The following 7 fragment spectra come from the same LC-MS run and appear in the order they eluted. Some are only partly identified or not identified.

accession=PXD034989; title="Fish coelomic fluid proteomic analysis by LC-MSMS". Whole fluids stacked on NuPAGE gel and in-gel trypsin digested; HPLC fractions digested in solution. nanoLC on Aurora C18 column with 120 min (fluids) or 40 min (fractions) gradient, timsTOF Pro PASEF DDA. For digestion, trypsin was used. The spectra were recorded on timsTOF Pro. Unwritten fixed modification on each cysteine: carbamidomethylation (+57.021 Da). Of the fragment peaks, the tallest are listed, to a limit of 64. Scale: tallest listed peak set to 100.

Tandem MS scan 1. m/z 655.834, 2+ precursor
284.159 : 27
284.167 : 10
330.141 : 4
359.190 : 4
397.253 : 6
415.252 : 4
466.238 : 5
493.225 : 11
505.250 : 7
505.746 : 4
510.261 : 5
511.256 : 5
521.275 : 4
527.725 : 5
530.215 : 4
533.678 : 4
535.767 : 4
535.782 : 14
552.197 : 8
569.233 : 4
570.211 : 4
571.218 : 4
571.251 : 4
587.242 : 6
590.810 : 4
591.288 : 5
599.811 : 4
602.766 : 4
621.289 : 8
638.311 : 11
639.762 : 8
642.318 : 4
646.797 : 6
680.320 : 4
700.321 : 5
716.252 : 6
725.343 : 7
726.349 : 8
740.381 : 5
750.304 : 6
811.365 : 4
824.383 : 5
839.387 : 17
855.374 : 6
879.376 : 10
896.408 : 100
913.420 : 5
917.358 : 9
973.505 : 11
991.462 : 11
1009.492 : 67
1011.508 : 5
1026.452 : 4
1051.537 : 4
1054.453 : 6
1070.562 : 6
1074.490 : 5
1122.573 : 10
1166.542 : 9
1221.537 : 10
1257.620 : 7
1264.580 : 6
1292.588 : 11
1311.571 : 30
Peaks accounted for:
- y8, 896.408
- y9, 1009.492
- b3-H2O, 284.159
- y7, 839.387
- y4-NH3, 493.225
- y5, 638.311
- y8-NH3, 879.376
- y10, 1122.573
- y5-NH3, 621.289
- y9++, 505.250
- y6, 725.343
- b9-NH3, 913.420
- y4, 510.261
- internal NSQ, 330.141
- b4, 415.252
Putative peptide: STIIGNSQEAYK (confidence 0.99)
PTMs: none; Intensity explained: 48%; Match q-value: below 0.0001; Source protein: 14-3-3 protein beta/alpha-A-like (ywhabl, A0A8C2CDQ7); Residues: 139-150; Stretches of unproven order: S1-T2, E9-K12

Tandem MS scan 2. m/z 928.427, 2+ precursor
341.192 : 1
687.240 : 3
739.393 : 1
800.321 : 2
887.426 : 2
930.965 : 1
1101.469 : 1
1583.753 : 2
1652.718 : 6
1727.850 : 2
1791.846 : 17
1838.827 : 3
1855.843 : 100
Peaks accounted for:
- prec, 1855.843
- b15, 1652.718
- b6, 687.240
- b7, 800.321
- y3, 341.192
- y7, 739.393
Putative peptide: SADM(ox)EHLGIM(ox)GPMIHGK (confidence 0.50); or SADM(ox)EHLGIMGPM(ox)IHGK (confidence 0.35)
These differ only in where the modification sits.

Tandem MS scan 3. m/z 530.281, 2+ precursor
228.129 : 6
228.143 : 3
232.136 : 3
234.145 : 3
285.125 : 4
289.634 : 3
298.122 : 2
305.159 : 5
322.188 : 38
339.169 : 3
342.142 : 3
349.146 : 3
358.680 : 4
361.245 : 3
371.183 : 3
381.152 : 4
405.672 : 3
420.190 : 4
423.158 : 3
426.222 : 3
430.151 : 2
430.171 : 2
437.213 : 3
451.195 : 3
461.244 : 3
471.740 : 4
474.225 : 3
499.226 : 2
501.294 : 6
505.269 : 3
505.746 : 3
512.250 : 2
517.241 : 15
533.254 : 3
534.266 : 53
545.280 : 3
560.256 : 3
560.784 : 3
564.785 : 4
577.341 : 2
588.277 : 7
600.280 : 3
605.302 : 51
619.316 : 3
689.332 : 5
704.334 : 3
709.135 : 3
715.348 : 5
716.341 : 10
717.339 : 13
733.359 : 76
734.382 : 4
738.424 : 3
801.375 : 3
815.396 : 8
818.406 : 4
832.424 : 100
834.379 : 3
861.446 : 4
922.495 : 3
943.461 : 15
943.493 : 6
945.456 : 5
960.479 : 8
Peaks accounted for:
- y7, 832.424
- y6, 733.359
- y4, 534.266
- y5, 605.302
- y2, 322.188
- y8-NH3, 943.461
- y4-NH3, 517.241
- y6-NH3, 716.341
- y8, 960.479
- y7-NH3, 815.396
- y5-NH3, 588.277
- y6-H2O, 715.348
- y2-NH3, 305.159
- y8-H2O++, 471.740
- y3-NH3, 420.190
- y3, 437.213
Putative peptide: VQVQAPDFR (confidence 0.99)
PTMs: none; Intensity explained: 71%; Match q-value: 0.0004; Stretches of unproven order: F8-R9

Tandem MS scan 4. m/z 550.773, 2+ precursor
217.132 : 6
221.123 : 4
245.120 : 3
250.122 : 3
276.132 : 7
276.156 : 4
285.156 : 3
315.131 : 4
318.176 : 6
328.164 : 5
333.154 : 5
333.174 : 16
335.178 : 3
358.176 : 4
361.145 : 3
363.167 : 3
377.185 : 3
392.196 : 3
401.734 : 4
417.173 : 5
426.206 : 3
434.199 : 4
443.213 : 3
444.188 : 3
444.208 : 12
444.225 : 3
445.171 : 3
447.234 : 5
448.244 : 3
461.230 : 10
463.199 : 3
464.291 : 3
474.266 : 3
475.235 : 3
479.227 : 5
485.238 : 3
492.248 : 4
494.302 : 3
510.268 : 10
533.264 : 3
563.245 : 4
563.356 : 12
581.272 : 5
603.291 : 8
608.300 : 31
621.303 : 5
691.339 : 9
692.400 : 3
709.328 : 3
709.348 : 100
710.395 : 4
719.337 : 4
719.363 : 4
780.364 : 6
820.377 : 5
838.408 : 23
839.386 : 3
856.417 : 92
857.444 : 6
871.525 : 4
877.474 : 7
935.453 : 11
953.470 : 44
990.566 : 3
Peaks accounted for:
- y6, 709.348
- y7, 856.417
- y8, 953.470
- y5, 608.300
- y7-H2O, 838.408
- y3, 333.174
- y4-NH3, 444.208
- y8-H2O, 935.453
- y4, 461.230
- y6-H2O, 691.339
- internal FQ, 276.132
- a2, 217.132
- internal PFTFQ, 621.303
- internal FQG, 333.154
- internal TFQG, 434.199
- y2, 276.156
- internal QGE, 315.131
- b4-H2O, 475.235
- b3, 392.196
- y7-NH3, 839.386
Putative peptide: FPFTFQGEK (confidence 0.99)
PTMs: none; Intensity explained: 68%; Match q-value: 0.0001; Stretches of unproven order: E8-K9

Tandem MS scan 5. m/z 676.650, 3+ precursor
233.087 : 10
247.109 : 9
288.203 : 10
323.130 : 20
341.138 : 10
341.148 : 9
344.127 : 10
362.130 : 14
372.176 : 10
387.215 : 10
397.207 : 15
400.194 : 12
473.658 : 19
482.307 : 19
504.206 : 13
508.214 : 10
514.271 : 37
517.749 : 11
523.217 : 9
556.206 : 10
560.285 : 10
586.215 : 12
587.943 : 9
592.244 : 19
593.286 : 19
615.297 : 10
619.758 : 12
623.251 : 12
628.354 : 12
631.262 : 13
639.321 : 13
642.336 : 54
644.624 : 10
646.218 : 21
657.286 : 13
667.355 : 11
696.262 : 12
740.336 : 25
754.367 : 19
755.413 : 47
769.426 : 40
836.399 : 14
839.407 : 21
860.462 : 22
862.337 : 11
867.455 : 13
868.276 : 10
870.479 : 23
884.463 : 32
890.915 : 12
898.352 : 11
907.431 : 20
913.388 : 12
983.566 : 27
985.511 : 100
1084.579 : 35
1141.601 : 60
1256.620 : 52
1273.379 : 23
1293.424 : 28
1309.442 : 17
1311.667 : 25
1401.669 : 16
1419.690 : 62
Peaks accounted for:
- y8, 985.511
- y12, 1419.690
- y10, 1141.601
- y5, 642.336
- y11, 1256.620
- y9, 1084.579
- y7, 884.463
- y4, 482.307
- y12-H2O, 1401.669
- b4-H2O, 504.206
- y15-NH3++, 890.915
- b3-H2O, 341.148
Putative peptide: ETQYSYDGVTELCHVVK (confidence 0.99)
PTMs: only the fixed ones; Intensity explained: 36%; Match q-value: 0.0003; Stretches of unproven order: E1-S5, E11-L12, H14-K17

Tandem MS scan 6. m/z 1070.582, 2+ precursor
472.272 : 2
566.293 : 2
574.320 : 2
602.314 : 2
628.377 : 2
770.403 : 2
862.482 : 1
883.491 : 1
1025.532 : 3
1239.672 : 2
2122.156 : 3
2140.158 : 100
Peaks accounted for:
- prec, 2140.158
- y8, 1025.532
- a7, 574.320
- y10, 1239.672
- y5, 628.377
- b7, 602.314
- b9-H2O, 770.403
- y4, 472.272
- y7, 862.482
- b17++, 883.491
Putative peptide: GTGTATLSVLTLYYARPVEK (confidence 0.90)
PTMs: none; Intensity explained: 96%; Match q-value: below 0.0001; Stretches of unproven order: G1-L7, S8-L10, T11-L12, Y14-A15, V18-K20

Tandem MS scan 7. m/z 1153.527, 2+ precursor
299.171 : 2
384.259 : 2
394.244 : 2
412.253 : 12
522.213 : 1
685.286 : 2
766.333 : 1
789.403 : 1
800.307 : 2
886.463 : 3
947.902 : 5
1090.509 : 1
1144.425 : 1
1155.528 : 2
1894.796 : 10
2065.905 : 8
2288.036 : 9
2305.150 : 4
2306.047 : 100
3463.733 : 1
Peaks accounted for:
- prec, 2306.047
- b4, 412.253
- y15, 1894.796
- y15++, 947.902
- b8, 886.463
- y5, 685.286
- b3, 299.171
- y6, 800.307
- a4, 384.259
- b4-H2O, 394.244
- internal PYDVQY, 766.333
- y4, 522.213
Putative peptide: QIGIPYDVQYTDIDYMEDK (confidence 0.90)
PTMs: none; Intensity explained: 84%; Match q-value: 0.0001; Stretches of unproven order: Q1-G3, P5-V8, Q9-I13, M16-K19